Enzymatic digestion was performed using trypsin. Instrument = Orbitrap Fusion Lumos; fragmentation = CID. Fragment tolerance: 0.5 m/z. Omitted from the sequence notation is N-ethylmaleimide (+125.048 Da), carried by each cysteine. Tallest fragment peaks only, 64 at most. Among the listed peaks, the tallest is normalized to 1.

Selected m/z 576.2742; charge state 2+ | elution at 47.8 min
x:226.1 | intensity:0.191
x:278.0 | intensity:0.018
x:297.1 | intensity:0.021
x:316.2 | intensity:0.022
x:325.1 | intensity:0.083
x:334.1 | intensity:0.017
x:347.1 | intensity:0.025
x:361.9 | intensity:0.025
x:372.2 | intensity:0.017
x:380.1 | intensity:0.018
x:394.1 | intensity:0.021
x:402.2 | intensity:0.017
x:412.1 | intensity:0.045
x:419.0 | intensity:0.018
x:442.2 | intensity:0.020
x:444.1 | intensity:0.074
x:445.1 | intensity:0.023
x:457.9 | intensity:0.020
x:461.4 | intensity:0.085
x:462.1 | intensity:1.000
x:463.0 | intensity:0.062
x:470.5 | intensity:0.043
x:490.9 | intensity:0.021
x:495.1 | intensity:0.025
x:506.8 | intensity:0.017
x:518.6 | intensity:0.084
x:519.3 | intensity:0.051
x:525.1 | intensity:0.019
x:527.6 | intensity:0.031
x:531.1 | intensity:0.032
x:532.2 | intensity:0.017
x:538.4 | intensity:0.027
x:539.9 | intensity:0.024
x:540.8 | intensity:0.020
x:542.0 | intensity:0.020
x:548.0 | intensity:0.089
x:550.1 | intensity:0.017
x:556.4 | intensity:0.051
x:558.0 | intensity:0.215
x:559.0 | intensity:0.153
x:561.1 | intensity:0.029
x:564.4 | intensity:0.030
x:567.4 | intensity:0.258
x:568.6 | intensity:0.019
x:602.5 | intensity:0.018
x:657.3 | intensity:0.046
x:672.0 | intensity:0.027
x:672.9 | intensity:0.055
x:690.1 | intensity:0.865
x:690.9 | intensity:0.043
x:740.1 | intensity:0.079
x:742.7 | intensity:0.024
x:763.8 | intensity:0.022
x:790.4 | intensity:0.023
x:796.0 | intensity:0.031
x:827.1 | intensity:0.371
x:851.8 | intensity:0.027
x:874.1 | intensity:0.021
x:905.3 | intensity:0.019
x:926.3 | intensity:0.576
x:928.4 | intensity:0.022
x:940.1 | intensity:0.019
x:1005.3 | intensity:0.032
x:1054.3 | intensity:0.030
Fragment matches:
462.1: y4
690.1: b6
926.3: y8
827.1: y7
567.4: precursor-H2O(2+)
558.0: b5-NH3
226.1: b2
518.6: y9-H2O(2+)
325.1: b3
740.1: y6
444.1: y4-H2O
463.0: y4 iso1
412.1: b4
690.9: b6 iso1
1005.3: b9
527.6: y9(2+)
1054.3: y9
347.1: y3-H2O
874.1: b8
297.1: a3
394.1: b4-H2O
278.0: y2
Possible peptides:
- PQVSYDPSMK - 0.99
Mods: none; Molecular formula: C50H78N12O17S; Calculated monoisotopic mass: 1150.5329 Da; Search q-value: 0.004; From protein: Sucrase-isomaltase, intestinal (Mgam, A0A571BF69); Measured neutral mass: 1150.534 Da; Specificity: one end was not made by the enzyme